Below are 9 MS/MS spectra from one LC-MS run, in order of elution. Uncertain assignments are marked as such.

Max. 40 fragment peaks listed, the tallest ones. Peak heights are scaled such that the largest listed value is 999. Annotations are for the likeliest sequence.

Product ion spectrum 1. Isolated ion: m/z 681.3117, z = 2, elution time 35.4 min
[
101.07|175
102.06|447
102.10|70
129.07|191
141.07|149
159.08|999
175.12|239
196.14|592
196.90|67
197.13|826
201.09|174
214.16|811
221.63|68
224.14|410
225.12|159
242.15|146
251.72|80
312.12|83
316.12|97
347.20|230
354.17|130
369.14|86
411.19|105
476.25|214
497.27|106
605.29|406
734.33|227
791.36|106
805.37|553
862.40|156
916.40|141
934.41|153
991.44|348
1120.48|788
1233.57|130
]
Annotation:
y1 +R	175.12
y3 +AT	347.20
y4 +E	476.25
y5 +E	605.29
y6 +E	734.33
y7 +A	805.37
y8 +E	934.41
y9 +E(+57.02)	1120.48
y10 +L	1233.57
b2 +QL	242.15
y8-H2O	916.40
b2-H2O	224.14
b2-NH3	225.12
b3-NH3	411.19
a1	101.07
a2	214.16
int EA	201.09
int E(+57.02)E	316.12
E immonium	102.06
Peptide: QLE(+57.02)EAEEEATR
Certainty: 55%
Runners-up: QLEE(+57.02)AEEEATR - 20%; other - 25%
The doubt is over which residue is modified.

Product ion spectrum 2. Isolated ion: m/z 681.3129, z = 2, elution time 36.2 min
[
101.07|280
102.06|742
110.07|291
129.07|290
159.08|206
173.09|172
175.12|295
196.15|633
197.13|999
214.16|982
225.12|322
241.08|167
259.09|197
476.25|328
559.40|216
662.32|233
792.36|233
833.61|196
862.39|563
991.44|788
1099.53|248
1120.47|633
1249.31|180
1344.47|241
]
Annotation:
y1 +R	175.12
y4 +EAT	476.25
y5 +E(+57.02)	662.32
y7 +AE	862.39
y8 +E	991.44
y9 +E	1120.47
b2-NH3	225.12
a1	101.07
a2	214.16
int AT	173.09
int EE-H2O	241.08
int EE	259.09
E immonium	102.06
Peptide: QLEEAEE(+57.02)EATR
Certainty: 70%
Runners-up: other - 30%

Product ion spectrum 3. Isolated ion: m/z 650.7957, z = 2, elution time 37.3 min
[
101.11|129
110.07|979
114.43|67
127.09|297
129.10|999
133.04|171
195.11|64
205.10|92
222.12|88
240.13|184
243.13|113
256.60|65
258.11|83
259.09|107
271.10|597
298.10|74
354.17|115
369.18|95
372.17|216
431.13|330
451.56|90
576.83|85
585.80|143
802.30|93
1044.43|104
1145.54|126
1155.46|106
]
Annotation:
y2 +HD	271.10
y3 +C(+57.02)	431.13
y6 +EEI	802.30
y8 +EL	1044.43
y9-NH3	1155.46
b2-NH3	240.13
b3-NH3	369.18
a1	101.11
int EL	243.13
int QE	258.11
int EE	259.09
int C(+57.02)H	298.10
int ELE-H2O	354.17
int ELE	372.17
H immonium	110.07
C(cam) immonium	133.04
Peptide: KQELEEIC(+57.02)HD
Certainty: 90%

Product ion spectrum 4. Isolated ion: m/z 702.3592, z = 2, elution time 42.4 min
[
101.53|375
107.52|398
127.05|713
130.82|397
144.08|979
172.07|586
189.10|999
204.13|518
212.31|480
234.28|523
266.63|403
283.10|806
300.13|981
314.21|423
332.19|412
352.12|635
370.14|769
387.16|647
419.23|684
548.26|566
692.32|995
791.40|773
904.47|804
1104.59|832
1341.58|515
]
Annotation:
y2 +GK	204.13
y4 +GA	332.19
y5 +S	419.23
y6 +E	548.26
y8 +SG	692.32
y9 +V	791.40
y10 +I	904.47
y12 +SI	1104.59
b1 +(+57.02)-N	172.07
b2 +Q	300.13
b3 +S	387.16
b2-NH3	283.10
b3-NH3	370.14
a1	144.08
int SII	314.21
Peptide: (+57.02)-NQSIIVSGESGAGK
Certainty: 60%
Runners-up: other - 40%

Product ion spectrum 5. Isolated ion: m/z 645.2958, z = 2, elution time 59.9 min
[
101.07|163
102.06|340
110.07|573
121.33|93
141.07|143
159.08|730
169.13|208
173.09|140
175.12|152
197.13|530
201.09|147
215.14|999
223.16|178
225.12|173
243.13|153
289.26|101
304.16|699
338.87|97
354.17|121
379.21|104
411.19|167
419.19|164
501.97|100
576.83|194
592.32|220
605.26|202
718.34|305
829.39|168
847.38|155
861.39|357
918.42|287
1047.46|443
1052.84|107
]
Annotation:
y1 +R	175.12
y2 +E	304.16
y3 +D	419.19
y4 +E(+57.02)	605.26
y5 +L	718.34
y6 +E	847.38
y7 +A	918.42
y8 +E	1047.46
b2 +EL	243.13
b2-H2O	225.12
b3-H2O	354.17
a1	102.06
a2	215.14
int EA-CO	173.09
int EA	201.09
Peptide: ELEAELE(+57.02)DER
Certainty: 75%
Runners-up: other - 25%

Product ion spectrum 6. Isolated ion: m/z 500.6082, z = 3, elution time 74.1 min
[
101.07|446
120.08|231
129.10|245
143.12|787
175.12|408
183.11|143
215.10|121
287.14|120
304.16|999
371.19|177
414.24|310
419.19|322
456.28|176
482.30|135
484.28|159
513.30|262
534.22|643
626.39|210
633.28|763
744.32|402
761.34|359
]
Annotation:
y1 +R	175.12
y2 +E	304.16
y3 +D	419.19
y4 +D	534.22
y5 +V	633.28
y6 +Q	761.34
b3 +(+57.02)-LKD	414.24
b4 +V	513.30
b5 +L	626.39
y2-NH3	287.14
y6-NH3	744.32
a1	143.12
int DV	215.10
int KDVL	456.28
Q immonium	101.07
Peptide: (+57.02)-LKDVLLQVDDER
Certainty: 70%
Runners-up: other - 30%

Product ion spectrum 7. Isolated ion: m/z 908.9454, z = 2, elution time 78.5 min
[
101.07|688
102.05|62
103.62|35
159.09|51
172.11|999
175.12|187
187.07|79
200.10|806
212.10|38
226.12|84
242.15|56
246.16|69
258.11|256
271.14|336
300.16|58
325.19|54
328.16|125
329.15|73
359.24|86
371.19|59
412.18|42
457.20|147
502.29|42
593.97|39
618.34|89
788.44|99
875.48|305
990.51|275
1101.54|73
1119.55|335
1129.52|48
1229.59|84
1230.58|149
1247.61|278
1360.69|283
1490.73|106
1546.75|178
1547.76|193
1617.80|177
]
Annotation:
y1 +R	175.12
y2 +A	246.16
y3 +L	359.24
y5 +C(+57.02)V	618.34
y7 +GL	788.44
y8 +S	875.48
y9 +D	990.51
y10 +E	1119.55
y11 +Q	1247.61
y12 +L	1360.69
y14 +GE	1546.75
y15 +A	1617.80
b2 +(+57.02)-AA	200.10
b3 +A	271.14
b4 +G	328.16
b5 +E	457.20
y10-H2O	1101.54
y11-H2O	1229.59
y11-NH3	1230.58
a1	101.07
a2	172.11
int GE	187.07
int LQ	242.15
int QE	258.11
int GEL	300.16
int AAGE	329.15
int ELQ	371.19
E immonium	102.05
Peptide: (+57.02)-AAAGELQEDSGLC(+57.02)VLAR
Certainty: 75%
Runners-up: other - 25%

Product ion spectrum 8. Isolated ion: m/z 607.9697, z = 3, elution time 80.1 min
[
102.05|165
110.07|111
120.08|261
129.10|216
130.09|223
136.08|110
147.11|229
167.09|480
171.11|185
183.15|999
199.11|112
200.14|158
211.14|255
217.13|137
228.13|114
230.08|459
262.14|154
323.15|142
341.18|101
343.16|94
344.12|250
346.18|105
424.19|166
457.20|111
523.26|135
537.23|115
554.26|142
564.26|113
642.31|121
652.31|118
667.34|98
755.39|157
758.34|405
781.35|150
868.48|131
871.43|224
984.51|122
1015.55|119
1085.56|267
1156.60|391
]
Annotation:
y1 +K	147.11
b4	424.19
b5 +V	523.26
b6 +E	652.31
b7 +E	781.35
y1-H2O	129.10
y1-NH3	130.09
y3-NH3	341.18
E immonium	102.05
H immonium	110.07
Peptide: HSQAVEELAEQLEQT(-18.01)K
Certainty: 35%
Runners-up: other - 65%

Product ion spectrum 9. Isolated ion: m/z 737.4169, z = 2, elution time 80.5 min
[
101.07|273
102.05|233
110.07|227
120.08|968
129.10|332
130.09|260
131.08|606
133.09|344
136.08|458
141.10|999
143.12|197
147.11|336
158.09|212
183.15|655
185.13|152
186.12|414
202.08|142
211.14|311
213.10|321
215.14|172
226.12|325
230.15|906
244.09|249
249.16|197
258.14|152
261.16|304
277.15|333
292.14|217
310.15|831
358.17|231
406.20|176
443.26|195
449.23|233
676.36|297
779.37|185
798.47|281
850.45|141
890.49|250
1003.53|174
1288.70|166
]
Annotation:
y1 +K	147.11
y2 +N	261.16
y4 +ST	449.23
y6 +LN	676.36
y8 +TL	890.49
y12	1288.70
b1 +(+57.02)-K	186.12
b3 +GD	358.17
b7	798.47
y1-H2O	129.10
y1-NH3	130.09
b2-NH3	226.12
Peptide: (+57.02)-KGDILTLLNSTNK
Certainty: 55%
Runners-up: K(+57.02)GDILTLLNSTNK - 15%; other - 30%
The doubt is over which residue is modified.

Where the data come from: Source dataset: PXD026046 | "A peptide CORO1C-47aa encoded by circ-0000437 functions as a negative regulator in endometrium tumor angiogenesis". Sample source (organism): Homo sapiens. Proteins bound to the tagged peptide were pulled down from two endometrial cancer cell lines with anti-HA antibody and compared with IgG control pull-downs to find interaction partners. Anti-HA or IgG immunoprecipitates digested to peptides; Easy-nLC 1000 C18 nanoLC, 195 min acetonitrile gradient; LTQ Orbitrap Elite positive mode, data-dependent top-10 HCD MS/MS. Experimental condition: strain: Ishikawa; material: cells; treatment: anti-HA immunoprecipitation. Cleavage enzyme: trypsin. Data were collected with HCD fragmentation on LTQ Orbitrap Elite.